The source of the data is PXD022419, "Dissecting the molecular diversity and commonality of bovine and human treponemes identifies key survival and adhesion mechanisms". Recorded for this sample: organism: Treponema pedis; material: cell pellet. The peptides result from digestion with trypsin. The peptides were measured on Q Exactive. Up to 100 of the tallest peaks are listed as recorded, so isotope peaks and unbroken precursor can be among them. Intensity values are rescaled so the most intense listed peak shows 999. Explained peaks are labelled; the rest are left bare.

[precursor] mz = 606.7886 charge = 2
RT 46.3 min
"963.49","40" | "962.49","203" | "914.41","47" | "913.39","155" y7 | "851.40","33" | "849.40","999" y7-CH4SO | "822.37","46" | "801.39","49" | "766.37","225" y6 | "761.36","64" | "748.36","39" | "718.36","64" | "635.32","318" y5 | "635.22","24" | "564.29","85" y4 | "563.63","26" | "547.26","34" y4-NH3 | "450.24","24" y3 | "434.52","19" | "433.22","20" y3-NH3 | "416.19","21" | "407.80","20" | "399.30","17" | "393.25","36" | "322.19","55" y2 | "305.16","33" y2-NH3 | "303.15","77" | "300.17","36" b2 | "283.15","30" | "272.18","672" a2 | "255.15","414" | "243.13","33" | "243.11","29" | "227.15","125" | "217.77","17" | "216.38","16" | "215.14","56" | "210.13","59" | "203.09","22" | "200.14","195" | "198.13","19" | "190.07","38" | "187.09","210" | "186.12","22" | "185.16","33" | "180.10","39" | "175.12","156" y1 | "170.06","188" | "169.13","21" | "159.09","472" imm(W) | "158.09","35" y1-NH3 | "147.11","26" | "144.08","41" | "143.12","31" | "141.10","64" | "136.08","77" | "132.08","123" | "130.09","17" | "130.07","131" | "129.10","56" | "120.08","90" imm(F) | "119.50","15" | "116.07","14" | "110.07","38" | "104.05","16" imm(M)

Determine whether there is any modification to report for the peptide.
Yes. Reportable: oxidation on M3.

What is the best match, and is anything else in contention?
1. WIM[+15.9949]MANQFR - 0.99

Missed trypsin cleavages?
Count: 0.

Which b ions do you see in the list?
b2.